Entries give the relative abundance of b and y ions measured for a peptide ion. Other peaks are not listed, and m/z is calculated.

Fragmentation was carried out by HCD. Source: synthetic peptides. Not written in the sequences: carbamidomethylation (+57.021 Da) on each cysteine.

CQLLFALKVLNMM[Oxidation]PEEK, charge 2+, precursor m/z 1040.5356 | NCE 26
289.10 28 b2
402.18 46 b3
502.25 100 y4
515.26 25 b4
649.29 15 y5
662.33 18 b5
733.37 23 b6
846.45 47 b7
894.37 22 y7
1007.45 25 y8
1073.62 22 b9
1106.52 22 y9
1186.70 17 b10
1234.62 19 y10
1418.74 19 y12
1565.81 25 y13

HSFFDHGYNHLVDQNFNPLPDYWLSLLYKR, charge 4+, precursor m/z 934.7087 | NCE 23
175.12 10 y1
225.10 20 b2
466.28 6 y3
539.82 6 y8++
579.36 9 y4
604.60 10 b15+++
621.36 16 y9++
621.76 13 b10++
634.26 17 b5
653.62 11 b16+++
678.30 29 b11++
691.64 100 b17+++
723.99 23 b18+++
727.40 63 y11++
761.68 6 b19+++
779.48 20 y6
785.35 34 b13++
832.46 29 y13++
849.38 8 b14++
886.73 10 b22+++
889.49 16 y14++
892.56 10 y7
906.40 22 b15++
963.02 9 y15++
979.93 18 b16++
1034.86 8 y25+++
1036.95 95 b17++
1141.58 13 y18++
1191.12 16 y19++
1453.78 77 y11

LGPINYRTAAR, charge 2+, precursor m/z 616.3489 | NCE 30
171.11 13 b2
175.12 100 y1
246.16 4 y2
268.17 20 b3
317.19 8 y3
369.21 4 y6++
381.25 3 b4
418.24 23 y4
426.23 4 y7++
495.29 3 b5
531.30 45 y9++
559.81 42 y10++
814.46 8 b7
851.45 5 y7
986.54 9 b9
1057.58 63 b10

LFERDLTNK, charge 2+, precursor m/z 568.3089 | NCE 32
147.11 56 y1
261.16 74 y2
261.16 74 b2
331.17 2 b5++
362.20 20 y3
373.71 17 y6++
390.20 3 b3
438.23 8 y7++
438.23 8 b7++
475.29 21 y4
495.26 2 b8++
511.77 31 y8++
546.30 15 b4
590.31 4 y5
661.33 65 b5
746.42 26 y6
774.41 37 b6
875.46 100 y7
875.46 100 b7
989.51 68 b8
1022.53 23 y8

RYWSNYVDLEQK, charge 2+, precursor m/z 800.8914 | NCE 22
147.11 27 y1
275.17 65 y2
404.21 16 y3
506.25 5 b3
517.30 100 y4
542.75 11 b8++
593.28 3 b4
599.29 7 b9++
632.33 18 y5
663.81 11 b10++
707.33 10 b5
727.84 8 b11++
731.39 8 y6
870.39 11 b6
894.46 4 y7
969.46 30 b7
1084.48 95 b8
1197.57 28 b9
1326.61 83 b10
1444.67 6 y11
1454.67 24 b11

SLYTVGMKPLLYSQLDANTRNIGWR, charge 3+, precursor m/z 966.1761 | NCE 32
175.12 10 y1
201.12 16 b2
361.20 2 y2
364.19 15 b3
418.22 2 y3
465.23 13 b4
544.29 21 y9++
621.32 4 b6
645.35 2 y5
658.35 1 y11++
752.36 1 b7
765.89 5 y13++
847.42 8 y14++
902.50 3 y7
903.97 3 y15++
960.51 11 y16++
1009.03 100 y17++
1073.08 20 y18++
1087.58 13 y9
1138.60 14 y19++
1167.11 67 y20++
1202.60 2 y10
1216.65 18 y21++
1267.17 16 y22++
1268.67 6 b23++
1348.70 7 y23++
1443.75 1 y12

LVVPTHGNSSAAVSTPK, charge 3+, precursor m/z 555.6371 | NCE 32
147.11 9 y1
213.16 85 b2
244.17 48 y2
312.23 5 b3
345.21 6 y3
432.25 13 y4
531.31 7 y5
578.29 55 y12++
617.33 1 b13++
628.82 15 y13++
673.39 6 y7
677.34 100 y14++
726.88 92 y15++
760.42 4 y8
776.41 7 y16++
847.45 5 y9
961.49 5 y10
1018.52 29 y11
1155.58 6 y12
1256.62 4 y13
1353.68 2 y14

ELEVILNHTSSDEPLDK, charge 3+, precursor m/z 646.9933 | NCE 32
147.11 22 y1
243.13 35 b2
262.14 39 y2
372.18 18 b3
375.22 4 y3
471.24 6 b4
472.28 65 y4
564.76 39 y10++
601.32 23 y5
621.78 44 y11++
678.33 66 y12++
716.35 7 y6
734.87 100 y13++
784.40 39 y14++
803.38 13 y7
811.46 9 b7
848.92 33 y15++
890.41 35 y8
905.47 6 y16++
991.46 52 y9
1128.52 20 y10
1242.56 14 y11
1355.64 6 y12

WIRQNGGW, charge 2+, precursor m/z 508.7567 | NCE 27
205.10 74 y1
262.12 33 y2
300.17 9 b2
319.14 6 y3
349.69 1 b5++
378.20 3 b6++
406.71 4 b7++
433.18 2 y4
456.27 10 b3
561.24 2 y5
584.33 9 b4
698.37 24 b5
717.34 97 y6
755.39 33 b6
812.42 100 b7
830.43 40 y7

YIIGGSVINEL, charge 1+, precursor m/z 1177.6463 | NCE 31
261.14 18 y2
277.15 100 b2
375.19 24 y3
390.24 42 b3
488.27 27 y4
504.28 35 b5
591.31 36 b6
690.38 71 b7
1046.55 25 b10

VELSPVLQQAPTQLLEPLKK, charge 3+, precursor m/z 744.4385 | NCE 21
147.11 1 y1
229.12 93 b2
275.21 1 y2
342.20 25 b3
420.78 1 y7++
429.23 33 b4
485.34 3 y4
526.29 1 b5
583.86 3 y10++
614.39 1 y5
625.36 2 b6
683.41 3 y12++
727.47 1 y6
738.44 26 b7
747.44 6 y13++
803.98 6 y14++
840.56 1 y7
853.51 3 y15++
866.50 1 b8
902.04 100 y16++
945.56 56 y17++
994.56 1 b9
1002.10 90 y18++
1065.59 1 b10
1066.62 9 y19++
1166.71 2 y10
1237.75 1 y11
1365.81 1 y12